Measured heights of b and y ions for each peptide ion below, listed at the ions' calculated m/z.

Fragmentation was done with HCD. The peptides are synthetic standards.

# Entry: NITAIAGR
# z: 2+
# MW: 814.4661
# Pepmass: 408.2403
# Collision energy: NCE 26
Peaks
m/z=175.1190 abundance=2 ion=y1; m/z=208.6344 abundance=1 ion=y4(2+); m/z=228.1343 abundance=14 ion=b2; m/z=232.1404 abundance=2 ion=y2
m/z=294.6768 abundance=1 ion=y6(2+); m/z=303.1775 abundance=7 ion=y3; m/z=329.1819 abundance=3 ion=b3; m/z=351.2189 abundance=1 ion=y7(2+)
m/z=400.2191 abundance=1 ion=b4; m/z=416.2616 abundance=10 ion=y4; m/z=487.2987 abundance=20 ion=y5; m/z=513.3031 abundance=1 ion=b5
m/z=588.3464 abundance=100 ion=y6; m/z=701.4304 abundance=1 ion=y7

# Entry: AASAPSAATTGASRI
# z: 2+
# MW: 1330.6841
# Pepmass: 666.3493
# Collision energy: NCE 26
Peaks
m/z=143.0815 abundance=7 ion=b2; m/z=230.1135 abundance=14 ion=b3; m/z=288.2030 abundance=1 ion=y2; m/z=301.1506 abundance=16 ion=b4
m/z=375.2350 abundance=3 ion=y3; m/z=398.2034 abundance=3 ion=b5; m/z=446.2722 abundance=2 ion=y4; m/z=467.7513 abundance=1 ion=y10(2+)
m/z=485.2354 abundance=2 ion=b6; m/z=503.2936 abundance=7 ion=y5; m/z=516.2776 abundance=100 ion=y11(2+); m/z=551.7962 abundance=13 ion=y12(2+)
m/z=556.2725 abundance=3 ion=b7; m/z=595.3122 abundance=4 ion=y13(2+); m/z=600.8020 abundance=2 ion=b14(2+); m/z=604.3413 abundance=7 ion=y6
m/z=627.3097 abundance=2 ion=b8; m/z=630.8307 abundance=1 ion=y14(2+); m/z=705.3890 abundance=11 ion=y7; m/z=728.3574 abundance=1 ion=b9
m/z=776.4261 abundance=12 ion=y8; m/z=829.4050 abundance=1 ion=b10; m/z=847.4632 abundance=5 ion=y9; m/z=886.4265 abundance=1 ion=b11
m/z=934.4952 abundance=7 ion=y10; m/z=957.4636 abundance=1 ion=b12; m/z=1031.5480 abundance=66 ion=y11; m/z=1044.4956 abundance=1 ion=b13
m/z=1102.5851 abundance=2 ion=y12; m/z=1189.6172 abundance=3 ion=y13

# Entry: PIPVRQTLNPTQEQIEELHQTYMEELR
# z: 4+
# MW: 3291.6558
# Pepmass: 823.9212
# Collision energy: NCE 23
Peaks
m/z=175.1190 abundance=1 ion=y1; m/z=211.1441 abundance=32 ion=b2; m/z=288.2030 abundance=3 ion=y2; m/z=308.1969 abundance=1 ion=b3
m/z=346.2161 abundance=1 ion=b6(2+); m/z=396.7400 abundance=1 ion=b7(2+); m/z=407.2653 abundance=1 ion=b4; m/z=417.2456 abundance=1 ion=y3
m/z=453.2820 abundance=1 ion=b8(2+); m/z=510.3035 abundance=4 ion=b9(2+); m/z=546.2882 abundance=1 ion=y4; m/z=558.8298 abundance=1 ion=b10(2+)
m/z=603.7822 abundance=3 ion=y9(2+); m/z=609.3537 abundance=2 ion=b11(2+); m/z=660.3243 abundance=3 ion=y10(2+); m/z=673.3830 abundance=1 ion=b12(2+)
m/z=677.3287 abundance=1 ion=y5; m/z=692.6616 abundance=1 ion=y16(3+); m/z=724.8456 abundance=2 ion=y11(2+); m/z=737.9042 abundance=1 ion=b13(2+)
m/z=758.6951 abundance=10 ion=y18(3+); m/z=784.7484 abundance=1 ion=b20(3+); m/z=789.3669 abundance=3 ion=y12(2+); m/z=796.7094 abundance=2 ion=y19(3+)
m/z=801.9335 abundance=1 ion=b14(2+); m/z=818.4310 abundance=1 ion=b21(3+); m/z=840.3920 abundance=1 ion=y6; m/z=845.9089 abundance=3 ion=y13(2+)
m/z=858.4756 abundance=1 ion=b15(2+); m/z=905.5567 abundance=2 ion=b8; m/z=909.9382 abundance=3 ion=y14(2+); m/z=941.4397 abundance=3 ion=y7
m/z=962.8065 abundance=1 ion=y23(3+); m/z=974.4595 abundance=5 ion=y15(2+); m/z=987.5182 abundance=1 ion=b17(2+); m/z=995.8293 abundance=1 ion=y24(3+)
m/z=1019.5997 abundance=7 ion=b9; m/z=1028.1803 abundance=100 ion=y25(3+); m/z=1038.4888 abundance=8 ion=y16(2+); m/z=1065.8750 abundance=2 ion=y26(3+)
m/z=1069.4983 abundance=3 ion=y8; m/z=1089.0126 abundance=1 ion=y17(2+); m/z=1137.5389 abundance=9 ion=y18(2+); m/z=1194.5604 abundance=3 ion=y19(2+)
m/z=1206.5571 abundance=3 ion=y9; m/z=1319.6412 abundance=1 ion=y10; m/z=1448.6838 abundance=1 ion=y11; m/z=1577.7264 abundance=1 ion=y12

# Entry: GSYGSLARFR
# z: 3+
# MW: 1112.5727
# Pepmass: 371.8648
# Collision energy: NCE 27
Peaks
m/z=145.0608 abundance=6 ion=b2; m/z=175.1190 abundance=3 ion=y1; m/z=239.6479 abundance=1 ion=y3(2+); m/z=275.1664 abundance=1 ion=y4(2+)
m/z=308.1241 abundance=1 ion=b3; m/z=322.1874 abundance=1 ion=y2; m/z=331.7085 abundance=2 ion=y5(2+); m/z=375.2245 abundance=9 ion=y6(2+)
m/z=403.7352 abundance=100 ion=y7(2+); m/z=478.2885 abundance=1 ion=y3; m/z=485.2669 abundance=80 ion=y8(2+); m/z=528.7829 abundance=2 ion=y9(2+)
m/z=549.3256 abundance=1 ion=y4; m/z=662.4097 abundance=1 ion=y5; m/z=749.4417 abundance=1 ion=y6; m/z=806.4631 abundance=1 ion=y7

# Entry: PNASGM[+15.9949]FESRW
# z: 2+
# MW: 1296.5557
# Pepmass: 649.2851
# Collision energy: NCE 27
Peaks
m/z=205.0972 abundance=5 ion=y1; m/z=212.1030 abundance=100 ion=b2; m/z=283.1401 abundance=59 ion=b3; m/z=361.1983 abundance=7 ion=y2
m/z=370.1721 abundance=21 ion=b4; m/z=427.1936 abundance=3 ion=b5; m/z=436.1920 abundance=3 ion=y6(2+); m/z=448.2303 abundance=39 ion=y3
m/z=464.7027 abundance=1 ion=y7(2+); m/z=508.2187 abundance=3 ion=y8(2+); m/z=543.7373 abundance=5 ion=y9(2+); m/z=547.2402 abundance=26 ion=b10(2+)
m/z=574.2290 abundance=6 ion=b6; m/z=577.2729 abundance=21 ion=y4; m/z=600.7587 abundance=12 ion=y10(2+); m/z=721.2974 abundance=3 ion=b7
m/z=724.3413 abundance=37 ion=y5; m/z=850.3400 abundance=11 ion=b8; m/z=871.3767 abundance=14 ion=y6; m/z=928.3982 abundance=60 ion=y7
m/z=937.3720 abundance=2 ion=b9; m/z=1015.4302 abundance=85 ion=y8; m/z=1086.4673 abundance=99 ion=y9; m/z=1093.4731 abundance=2 ion=b10
m/z=1200.5103 abundance=59 ion=y10

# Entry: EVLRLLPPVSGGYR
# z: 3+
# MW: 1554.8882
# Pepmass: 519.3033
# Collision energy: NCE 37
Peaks
m/z=175.1190 abundance=13 ion=y1; m/z=229.1183 abundance=3 ion=b2; m/z=249.6554 abundance=1 ion=b4(2+); m/z=270.1323 abundance=1 ion=y5(2+)
m/z=306.1974 abundance=4 ion=b5(2+); m/z=338.1823 abundance=1 ion=y2; m/z=342.2024 abundance=1 ion=b3; m/z=362.7394 abundance=7 ion=b6(2+)
m/z=368.1928 abundance=13 ion=y7(2+); m/z=395.2037 abundance=6 ion=y3; m/z=411.2658 abundance=15 ion=b7(2+); m/z=416.7192 abundance=23 ion=y8(2+)
m/z=452.2252 abundance=19 ion=y4; m/z=459.7922 abundance=3 ion=b8(2+); m/z=498.3035 abundance=26 ion=b4; m/z=509.3264 abundance=1 ion=b9(2+)
m/z=539.2573 abundance=100 ion=y5; m/z=607.8538 abundance=1 ion=y11(2+); m/z=611.3875 abundance=32 ion=b5; m/z=638.3256 abundance=29 ion=y6
m/z=664.3959 abundance=6 ion=y12(2+); m/z=713.9301 abundance=1 ion=y13(2+); m/z=724.4716 abundance=74 ion=b6; m/z=735.3784 abundance=65 ion=y7
m/z=821.5244 abundance=2 ion=b7; m/z=832.4312 abundance=18 ion=y8; m/z=1017.6455 abundance=1 ion=b9; m/z=1058.5994 abundance=1 ion=y10

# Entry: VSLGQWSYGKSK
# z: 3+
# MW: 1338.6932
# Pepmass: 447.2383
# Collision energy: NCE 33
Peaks
m/z=147.1128 abundance=9 ion=y1; m/z=187.1077 abundance=33 ion=b2; m/z=234.1448 abundance=34 ion=y2; m/z=362.2398 abundance=10 ion=y3
m/z=419.2613 abundance=46 ion=y4; m/z=428.2216 abundance=6 ion=y7(2+); m/z=520.7616 abundance=33 ion=y9(2+); m/z=577.3036 abundance=15 ion=y10(2+)
m/z=582.3246 abundance=54 ion=y5; m/z=620.8196 abundance=18 ion=y11(2+); m/z=669.3566 abundance=100 ion=y6; m/z=671.3511 abundance=6 ion=b6
m/z=855.4359 abundance=89 ion=y7; m/z=983.4945 abundance=6 ion=y8; m/z=1040.5160 abundance=62 ion=y9

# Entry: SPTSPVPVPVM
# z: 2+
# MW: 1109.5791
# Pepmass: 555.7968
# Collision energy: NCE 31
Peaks
m/z=150.0583 abundance=36 ion=y1; m/z=249.1267 abundance=9 ion=y2; m/z=286.1397 abundance=5 ion=b3; m/z=346.1795 abundance=71 ion=y3
m/z=373.1718 abundance=5 ion=b4; m/z=569.2930 abundance=43 ion=b6; m/z=666.3457 abundance=6 ion=b7; m/z=765.4141 abundance=100 ion=b8
m/z=961.5353 abundance=8 ion=b10

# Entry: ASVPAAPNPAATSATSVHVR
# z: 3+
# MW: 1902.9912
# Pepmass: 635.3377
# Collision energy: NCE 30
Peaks
m/z=159.0764 abundance=10 ion=b2; m/z=175.1190 abundance=12 ion=y1; m/z=258.1448 abundance=3 ion=b3; m/z=349.7008 abundance=10 ion=y6(2+)
m/z=411.2463 abundance=15 ion=y3; m/z=428.7354 abundance=4 ion=y8(2+); m/z=479.2592 abundance=12 ion=y9(2+); m/z=510.3147 abundance=4 ion=y4
m/z=514.7778 abundance=11 ion=y10(2+); m/z=550.2964 abundance=14 ion=y11(2+); m/z=597.3467 abundance=22 ion=y5; m/z=598.8228 abundance=56 ion=y12(2+)
m/z=698.3944 abundance=36 ion=y6; m/z=704.3706 abundance=79 ion=y14(2+); m/z=708.3675 abundance=5 ion=b8; m/z=739.8892 abundance=36 ion=y15(2+)
m/z=769.4315 abundance=26 ion=y7; m/z=775.4077 abundance=12 ion=y16(2+); m/z=823.9341 abundance=100 ion=y17(2+); m/z=856.4636 abundance=32 ion=y8
m/z=957.5112 abundance=37 ion=y9; m/z=1028.5483 abundance=33 ion=y10; m/z=1196.6382 abundance=30 ion=y12; m/z=1407.7339 abundance=4 ion=y14

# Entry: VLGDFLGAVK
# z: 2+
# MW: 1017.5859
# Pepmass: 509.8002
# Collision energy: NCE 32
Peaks
m/z=147.1128 abundance=7 ion=y1; m/z=213.1598 abundance=23 ion=b2; m/z=246.1812 abundance=5 ion=y2; m/z=317.2183 abundance=3 ion=y3
m/z=374.2398 abundance=10 ion=y4; m/z=460.2660 abundance=3 ion=y9(2+); m/z=487.3239 abundance=6 ion=y5; m/z=634.3923 abundance=16 ion=y6
m/z=749.4192 abundance=7 ion=y7; m/z=806.4407 abundance=100 ion=y8; m/z=919.5247 abundance=24 ion=y9